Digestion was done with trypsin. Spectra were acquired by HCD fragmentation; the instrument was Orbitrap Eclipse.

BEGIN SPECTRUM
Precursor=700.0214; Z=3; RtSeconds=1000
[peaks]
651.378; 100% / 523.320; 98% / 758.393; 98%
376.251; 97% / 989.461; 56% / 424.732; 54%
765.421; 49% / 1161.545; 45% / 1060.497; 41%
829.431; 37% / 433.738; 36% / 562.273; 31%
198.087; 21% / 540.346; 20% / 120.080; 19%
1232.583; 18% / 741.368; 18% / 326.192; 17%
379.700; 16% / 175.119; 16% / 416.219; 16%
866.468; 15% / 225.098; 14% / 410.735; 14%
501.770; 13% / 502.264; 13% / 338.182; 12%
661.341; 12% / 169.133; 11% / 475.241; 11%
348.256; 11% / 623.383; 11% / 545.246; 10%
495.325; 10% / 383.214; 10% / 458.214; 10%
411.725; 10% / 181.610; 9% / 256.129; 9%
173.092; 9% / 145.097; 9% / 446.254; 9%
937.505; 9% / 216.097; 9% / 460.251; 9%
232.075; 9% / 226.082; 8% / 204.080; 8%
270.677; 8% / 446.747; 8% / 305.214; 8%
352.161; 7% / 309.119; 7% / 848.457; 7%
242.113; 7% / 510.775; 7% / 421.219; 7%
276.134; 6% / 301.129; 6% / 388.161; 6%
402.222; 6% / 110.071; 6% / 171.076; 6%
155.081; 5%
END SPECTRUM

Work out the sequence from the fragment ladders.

The precursor sits at m/z 700.0214 with charge 3+, so the neutral mass is 2097.042 Da.

y series read C-terminus first; origin at water plus a proton (19.018):
y1 175.119: +156.101 = R
y2 338.182: +163.063 = Y
y3 475.241: +137.059 = H
y4 562.273: +87.032 = S
y5 661.341: +99.068 = V
y6 758.393: +97.052 = P
y7 829.431: +71.038 = A
y8 989.461: +160.030 = C(+57.02)
y9 1060.497: +71.036 = A
y10 1161.545: +101.048 = T
y11 1232.583: +71.038 = A
What remains between the final y ion and the whole peptide (MH+)? 865.47 = an unresolved gap

Starting from a proton (1.007), the b series reads from the N-terminus:
b1 376.251: +375.244 = A with the terminal +304.21
b2 523.320: +147.069 = F
b3 651.378: +128.058 = Q
b4 765.421: +114.043 = N
b5 866.468: +101.047 = T
b6 937.505: +71.037 = A

Calculated mass 2097.039 Da; matched peptide [TMTpro]-AFQNTATAC[Carbamidomethyl]APVSHYR.

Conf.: 0.99
Peaks accounted for: 110.071 (Imm-H); 120.080 (Imm-F); 145.097 (int(TA-CO)); 155.081 (int(TA-H2O)); 173.092 (int(TA)); 175.119 (y1+); 198.087 (int(NT-H2O)); 204.080 (int(AC[Carbamidomethyl]-CO)); 216.097 (int(NT)); 225.098 (int(SH)); 232.075 (int(AC[Carbamidomethyl])); 276.134 (int(FQ)); 301.129 (int(HY)); 305.214 (intact tag); 338.182 (y2+); 348.256 (a1+); 376.251 (b1+); 379.700 (y6++); 388.161 (int(SHY)); 421.219 (int(PVSH)); 458.214 (y3-NH3+); 475.241 (y3+); 495.325 (a2+); 523.320 (b2+); 545.246 (y4-NH3+); 562.273 (y4+); 623.383 (a3+); 651.378 (b3+); 661.341 (y5+); 741.368 (y6-NH3+); 758.393 (y6+); 765.421 (b4+); 829.431 (y7+); 848.457 (b5-H2O+); 866.468 (b5+); 937.505 (b6+); 989.461 (y8+); 1060.497 (y9+); 1161.545 (y10+); 1232.583 (y11+)